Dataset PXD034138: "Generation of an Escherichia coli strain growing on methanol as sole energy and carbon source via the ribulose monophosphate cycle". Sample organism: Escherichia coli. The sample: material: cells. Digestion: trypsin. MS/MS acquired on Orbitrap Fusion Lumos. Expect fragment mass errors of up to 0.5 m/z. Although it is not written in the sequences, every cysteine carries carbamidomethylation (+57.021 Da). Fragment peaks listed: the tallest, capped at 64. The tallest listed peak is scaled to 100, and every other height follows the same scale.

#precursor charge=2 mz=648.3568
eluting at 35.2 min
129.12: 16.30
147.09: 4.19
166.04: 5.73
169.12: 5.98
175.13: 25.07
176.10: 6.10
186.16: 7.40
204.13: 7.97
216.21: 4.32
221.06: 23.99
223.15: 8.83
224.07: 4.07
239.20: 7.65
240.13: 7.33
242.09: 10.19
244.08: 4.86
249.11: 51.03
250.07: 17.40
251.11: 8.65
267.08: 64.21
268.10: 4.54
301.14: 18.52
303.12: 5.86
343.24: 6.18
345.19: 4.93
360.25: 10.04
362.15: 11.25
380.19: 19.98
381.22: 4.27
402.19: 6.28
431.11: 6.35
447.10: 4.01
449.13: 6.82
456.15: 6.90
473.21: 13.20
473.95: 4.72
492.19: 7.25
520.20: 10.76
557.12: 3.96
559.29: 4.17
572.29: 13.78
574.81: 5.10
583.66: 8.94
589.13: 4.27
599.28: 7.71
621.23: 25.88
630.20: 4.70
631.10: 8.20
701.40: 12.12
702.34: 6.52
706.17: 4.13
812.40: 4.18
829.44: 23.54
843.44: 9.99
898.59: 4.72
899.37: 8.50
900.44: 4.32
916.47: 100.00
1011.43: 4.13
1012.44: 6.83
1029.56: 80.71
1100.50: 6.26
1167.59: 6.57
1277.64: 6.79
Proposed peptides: {"EHLSQEVLGKR": "99%"}
Modified residues: none; Theoretical neutral mass: 1294.6993 Da; Mass error: -0.2 ppm; Explained intensity: 60%; Cleavages seen: 10 of 10; Observed mass: 1294.699 Da; Residues the ladder does not order: none
Identified fragments:
129.12: 16.30 ?
147.09: 4.19 ?
166.04: 5.73 ?
169.12: 5.98 ?
175.13: 25.07 y1
176.10: 6.10 ?
186.16: 7.40 ?
204.13: 7.97 ?
216.21: 4.32 ?
221.06: 23.99 ?
223.15: 8.83 ?
224.07: 4.07 ?
239.20: 7.65 a2
240.13: 7.33 ?
242.09: 10.19 ?
244.08: 4.86 ?
249.11: 51.03 b2-H2O
250.07: 17.40 ?
251.11: 8.65 ?
267.08: 64.21 b2
268.10: 4.54 ?
301.14: 18.52 ?
303.12: 5.86 y2
343.24: 6.18 y3-NH3
345.19: 4.93 ?
360.25: 10.04 y3
362.15: 11.25 b3-H2O
380.19: 19.98 b3
381.22: 4.27 b3+i
402.19: 6.28 ?
431.11: 6.35 ?
447.10: 4.01 ?
449.13: 6.82 b4-H2O
456.15: 6.90 ?
473.21: 13.20 y4
473.95: 4.72 ?
492.19: 7.25 ?
520.20: 10.76 ?
557.12: 3.96 ?
559.29: 4.17 ?
572.29: 13.78 y5
574.81: 5.10 ?
583.66: 8.94 y10^2
589.13: 4.27 ?
599.28: 7.71 ?
621.23: 25.88 ?
630.20: 4.70 ?
631.10: 8.20 ?
701.40: 12.12 y6
702.34: 6.52 y6+i
706.17: 4.13 ?
812.40: 4.18 y7-NH3
829.44: 23.54 y7
843.44: 9.99 ?
898.59: 4.72 y8-H2O
899.37: 8.50 y8-NH3
900.44: 4.32 y8-NH3+i
916.47: 100.00 y8
1011.43: 4.13 ?
1012.44: 6.83 ?
1029.56: 80.71 y9
1100.50: 6.26 ?
1167.59: 6.57 ?
1277.64: 6.79 ?